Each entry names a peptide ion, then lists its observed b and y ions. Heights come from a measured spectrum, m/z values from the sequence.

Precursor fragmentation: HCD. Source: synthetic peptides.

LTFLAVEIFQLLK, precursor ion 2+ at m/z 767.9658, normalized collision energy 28
{1060.64, 100} y9
{989.60, 72} y8
{890.53, 61} y7
{1173.72, 30} y10
{362.21, 29} b3
{761.49, 26} y6
{648.41, 25} y5
{147.11, 21} y1
{1320.79, 21} y11
{215.14, 16} b2
{501.34, 14} y4
{373.28, 13} y3
{475.29, 12} b4
{260.20, 12} y2
{546.33, 11} b5
{645.40, 4} b6
{1421.84, 3} y12

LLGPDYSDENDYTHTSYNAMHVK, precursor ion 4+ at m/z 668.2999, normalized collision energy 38
{147.11, 100} y1
{227.18, 86} b2
{383.24, 67} y3
{949.46, 48} y8
{1050.50, 47} y9
{246.18, 47} y2
{514.28, 45} y4
{585.32, 40} y5
{594.28, 33} y10^2
{699.36, 33} y6
{496.28, 31} b5
{1006.43, 30} y17^2
{862.42, 30} y7
{1187.56, 29} y10
{659.34, 27} b6
{284.20, 24} b3
{783.85, 18} y13^2
{840.88, 17} y14^2
{861.40, 16} b8
{1288.61, 15} y11
{726.34, 11} y12^2

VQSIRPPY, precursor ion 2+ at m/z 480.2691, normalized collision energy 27
{732.40, 100} y6
{228.13, 25} b2
{376.19, 10} y3
{645.37, 9} y5
{532.29, 7} y4
{860.46, 7} y7
{430.73, 5} y7^2
{584.35, 4} b5
{182.08, 4} y1
{315.17, 3} b3
{279.13, 1} y2
{341.21, 1} b6^2

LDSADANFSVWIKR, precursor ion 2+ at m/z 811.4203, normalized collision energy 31
{1049.59, 100} y8
{788.48, 93} y6
{935.55, 79} y7
{1120.63, 73} y9
{1235.65, 65} y10
{602.38, 58} y4
{697.36, 54} y12^2
{229.12, 51} b2
{175.12, 40} y1
{316.15, 30} b3
{303.21, 27} y2
{701.45, 25} y5
{754.88, 24} y13^2
{416.30, 24} y3
{618.33, 21} y10^2
{1306.69, 19} y11
{1393.72, 19} y12
{502.21, 14} b5
{653.85, 14} y11^2
{560.82, 13} y9^2
{573.25, 7} b6
{1508.75, 7} y13
{687.29, 7} b7
{834.36, 6} b8
{525.30, 5} y8^2
{468.28, 5} y7^2
{387.19, 2} b4

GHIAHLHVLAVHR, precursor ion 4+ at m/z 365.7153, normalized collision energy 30
{312.18, 100} y2
{383.71, 86} b7^2
{482.28, 80} y4
{175.12, 67} y1
{195.09, 66} b2
{595.37, 49} y5
{411.25, 48} y3
{433.24, 41} b8^2
{308.17, 35} b3
{156.59, 27} y2^2
{694.44, 22} y6
{277.84, 21} y7^3
{516.27, 21} b5
{379.21, 19} b4
{416.25, 18} y7^2
{629.35, 18} b6
{766.41, 15} b7
{489.79, 14} b9^2
{206.13, 13} y3^2
{576.84, 11} y10^2
{831.49, 9} y7
{298.19, 7} y5^2

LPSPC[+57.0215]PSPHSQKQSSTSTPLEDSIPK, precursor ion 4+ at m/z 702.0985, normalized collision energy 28
{449.75, 100} y8^2
{898.49, 85} y8
{244.17, 44} y2
{688.35, 20} y6
{211.14, 17} b2
{954.45, 17} b18^2
{836.74, 16} y23^3
{298.18, 13} b3
{801.44, 13} y7
{865.75, 13} y24^3
{860.41, 12} b16^2
{500.27, 10} y9^2
{636.64, 8} b18^3
{444.28, 8} y4
{999.54, 7} y9
{903.93, 6} b17^2
{559.31, 6} y5
{739.34, 5} b7
{804.39, 5} y22^3
{147.11, 5} y1
{555.26, 5} b5
{788.04, 5} b22^3
{1086.57, 4} y10
{1126.06, 4} y21^2
{898.10, 4} y25^3
{766.37, 4} b14^2
{602.95, 3} b17^3
{706.68, 3} b20^3
{487.23, 3} b9^2
{573.94, 3} b16^3
{540.26, 2} b15^3

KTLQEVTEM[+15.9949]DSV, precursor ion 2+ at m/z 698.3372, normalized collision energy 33
{699.40, 100} b6
{205.12, 100} y2
{929.49, 51} b8
{800.45, 42} b7
{600.34, 42} b5
{118.09, 36} y1
{467.18, 30} y4
{471.29, 27} b4
{343.23, 20} b3
{230.15, 17} b2
{1191.56, 16} b10
{320.15, 12} y3
{1076.53, 12} b9
{639.80, 8} b11^2
{697.27, 8} y6
{400.73, 7} b7^2
{538.77, 6} b9^2
{465.25, 4} b8^2
{1278.59, 3} b11
{796.34, 2} y7
{596.22, 2} y5
{350.21, 2} b6^2

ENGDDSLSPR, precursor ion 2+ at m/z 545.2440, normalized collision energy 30
{359.20, 100} y3
{272.17, 69} y2
{846.40, 65} y8
{674.35, 58} y6
{559.32, 53} y5
{472.29, 32} y4
{175.12, 26} y1
{244.09, 24} b2
{789.37, 14} y7
{480.72, 7} y9^2

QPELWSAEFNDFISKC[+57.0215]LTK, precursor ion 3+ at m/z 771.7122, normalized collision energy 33
{923.45, 100} y15^2
{830.41, 97} y14^2
{736.40, 91} y6
{849.49, 53} y7
{996.55, 37} y8
{521.28, 36} y4
{686.85, 35} y11^2
{248.16, 34} y2
{786.89, 28} y13^2
{1111.58, 28} y9
{1225.62, 24} y10
{147.11, 24} y1
{649.37, 24} y5
{751.37, 19} y12^2
{498.78, 17} y8^2
{613.32, 14} y10^2
{1372.69, 12} y11
{361.24, 9} y3
{425.25, 8} y7^2
{556.29, 5} y9^2
{941.44, 5} b8
{979.99, 4} y16^2
{1501.74, 4} y12
{368.70, 4} y6^2
{1044.51, 4} y17^2

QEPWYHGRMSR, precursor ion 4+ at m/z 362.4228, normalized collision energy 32
{453.72, 100} y7^2
{546.76, 86} y8^2
{372.19, 77} y6^2
{303.66, 35} y5^2
{175.12, 27} y1
{393.19, 8} y3
{248.46, 8} y6^3
{397.19, 7} y9^3
{262.15, 6} y2
{595.29, 5} y9^2
{606.31, 4} y5
{302.82, 3} y7^3
{743.37, 3} y6
{355.16, 3} b3
{275.15, 2} y4^2
{364.84, 2} y8^3
{549.29, 1} y4
{258.11, 1} b2

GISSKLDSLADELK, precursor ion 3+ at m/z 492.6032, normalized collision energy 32
{653.35, 100} y12^2
{890.45, 67} y8
{575.30, 63} y5
{1003.53, 58} y9
{566.32, 34} y10^2
{260.20, 33} y2
{775.42, 31} y7
{171.11, 29} b2
{504.27, 24} y4
{147.11, 22} y1
{788.41, 16} b8
{389.24, 15} y3
{609.83, 14} y11^2
{688.39, 14} y6
{1131.63, 5} y10
{701.38, 3} b7
{258.14, 2} b3
{586.36, 2} b6
{901.50, 2} b9
{473.27, 1} b5
{288.16, 1} y5^2
{344.70, 1} y6^2
{665.35, 1} b13^2

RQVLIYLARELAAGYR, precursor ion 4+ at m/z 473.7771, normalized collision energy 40
{641.85, 100} y11^2
{497.32, 91} b4
{560.32, 73} y10^2
{384.24, 68} b3
{503.78, 49} y9^2
{175.12, 49} y1
{610.40, 35} b5
{698.39, 25} y12^2
{285.17, 25} b2
{249.16, 24} b4^2
{466.24, 21} y4
{537.28, 17} y5
{395.20, 15} y3
{779.40, 11} y7
{773.47, 8} b6
{650.36, 8} y6
{621.87, 8} b10^2
{579.33, 7} y15^3
{468.26, 5} y8^2
{557.35, 4} b9^2
{338.18, 3} y2
{678.41, 3} b11^2
{713.93, 2} b12^2
{754.93, 2} y13^2
{233.62, 1} y4^2
{192.62, 1} b3^2

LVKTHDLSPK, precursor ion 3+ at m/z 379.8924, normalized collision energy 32
{244.17, 100} y2
{797.42, 66} y7
{463.26, 51} y8^2
{696.37, 41} y6
{559.31, 35} y5
{331.20, 34} y3
{348.69, 33} y6^2
{147.11, 30} y1
{444.28, 29} y4
{399.21, 26} y7^2
{512.79, 22} y9^2
{213.16, 13} b2
{347.70, 12} b6^2
{694.39, 7} b6
{925.51, 6} y8
{447.76, 4} b8^2
{404.24, 2} b7^2
{290.18, 1} b5^2
{894.50, 1} b8
{442.30, 1} b4

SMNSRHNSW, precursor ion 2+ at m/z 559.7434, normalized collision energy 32
{900.41, 100} y7
{414.18, 68} b7^2
{457.70, 46} b8^2
{713.31, 35} b6
{576.26, 28} b5
{205.10, 27} y1
{292.13, 27} y2
{786.36, 25} y6
{450.71, 24} y7^2
{219.08, 24} b2
{827.36, 20} b7
{357.16, 19} b6^2
{516.23, 15} y8^2